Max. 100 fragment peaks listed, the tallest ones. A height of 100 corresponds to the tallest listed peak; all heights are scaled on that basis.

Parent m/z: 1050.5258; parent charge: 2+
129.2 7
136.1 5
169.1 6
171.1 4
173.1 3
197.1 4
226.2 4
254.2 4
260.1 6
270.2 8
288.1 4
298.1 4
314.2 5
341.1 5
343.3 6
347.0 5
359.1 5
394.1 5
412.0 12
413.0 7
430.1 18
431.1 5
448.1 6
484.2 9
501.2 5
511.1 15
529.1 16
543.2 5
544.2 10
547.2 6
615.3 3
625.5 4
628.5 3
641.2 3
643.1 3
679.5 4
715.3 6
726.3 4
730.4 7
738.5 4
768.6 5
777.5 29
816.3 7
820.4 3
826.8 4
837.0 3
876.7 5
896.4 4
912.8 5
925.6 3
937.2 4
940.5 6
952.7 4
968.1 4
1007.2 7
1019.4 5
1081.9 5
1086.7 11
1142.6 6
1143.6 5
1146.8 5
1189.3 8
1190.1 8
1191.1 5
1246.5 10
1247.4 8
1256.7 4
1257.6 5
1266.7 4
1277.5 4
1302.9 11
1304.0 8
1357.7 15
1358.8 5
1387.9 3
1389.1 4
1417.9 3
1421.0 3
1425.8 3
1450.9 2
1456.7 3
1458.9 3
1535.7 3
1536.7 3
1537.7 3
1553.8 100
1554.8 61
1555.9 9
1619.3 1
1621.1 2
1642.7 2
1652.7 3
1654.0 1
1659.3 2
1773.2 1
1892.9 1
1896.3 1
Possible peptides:
  SGDSTVPVTNCVSDISHLIR (confident, 99%)
Formula: C87H146N26O32S | Calculated mass: 2099.0317 Da | Precursor error: +2.5 ppm | Explained intensity: 49% | Observed mass: 2099.037 Da
Assigned peaks: {"260.1": "b3", "270.2": "y2-18", "288.1": "y2", "347.0": "b4", "430.1": "b5-18", "431.1": "b5-18 M+1", "448.1": "b5", "529.1": "b6-18", "547.2": "b6", "625.5": "y5", "679.5": "y12^2", "715.3": "a8", "738.5": "y6", "777.5": "y14^2", "816.3": "a9", "1007.2": "y19^2", "1256.7": "y11", "1357.7": "y12", "1358.8": "y12 M+1", "1456.7": "y13", "1535.7": "y14-18", "1536.7": "y14-17", "1537.7": "y14-17 M+1", "1553.8": "y14", "1554.8": "y14 M+1", "1652.7": "y15"}

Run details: The biological material was derived from Xenopus laevis. The sample: material: egg extract; extract: biotinylated H3.3 N-terminal tail peptide pull-down, streptavidin beads. Proteins were digested with trypsin. Measured on Orbitrap Fusion (HCD). The fragment scans are low resolution (about ±0.5 m/z).